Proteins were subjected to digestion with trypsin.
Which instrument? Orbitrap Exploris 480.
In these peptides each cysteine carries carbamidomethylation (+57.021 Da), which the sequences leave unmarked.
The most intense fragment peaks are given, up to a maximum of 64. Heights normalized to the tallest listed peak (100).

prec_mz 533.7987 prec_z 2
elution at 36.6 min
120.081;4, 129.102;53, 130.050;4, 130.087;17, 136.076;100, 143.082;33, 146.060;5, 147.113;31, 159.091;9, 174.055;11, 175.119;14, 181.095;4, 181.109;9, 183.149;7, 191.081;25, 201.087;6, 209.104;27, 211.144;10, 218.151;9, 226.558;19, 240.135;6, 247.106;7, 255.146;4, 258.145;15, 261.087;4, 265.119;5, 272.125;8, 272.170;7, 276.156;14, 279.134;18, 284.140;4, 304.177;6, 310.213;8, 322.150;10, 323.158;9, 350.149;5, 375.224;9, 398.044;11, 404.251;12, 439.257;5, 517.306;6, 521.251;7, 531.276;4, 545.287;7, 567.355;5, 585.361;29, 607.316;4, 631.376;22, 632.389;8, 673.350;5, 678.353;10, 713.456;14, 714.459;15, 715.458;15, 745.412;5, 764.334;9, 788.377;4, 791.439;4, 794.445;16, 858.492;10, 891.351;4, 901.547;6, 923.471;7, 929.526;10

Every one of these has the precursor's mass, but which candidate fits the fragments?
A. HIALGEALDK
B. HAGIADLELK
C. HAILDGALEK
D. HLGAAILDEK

Answer C: HAILDGALEK. Matching the b and y ions to the spectrum gives 4 for A, 5 for B, 10 for C and 4 for D.

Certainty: almost certain, 99%
Peak annotations:
ion	m/z
y1+	147.113
y2+	276.156
y5+	517.306
y7+	745.412
y8+	858.492
y9+	929.526
b2+	209.104
b6+	607.316
b7+	678.353
b8+	791.439
y1-H2O+	129.102
y1-NH3+	130.087
y2-H2O+	258.145
b3-H2O+	304.177
a2+	181.109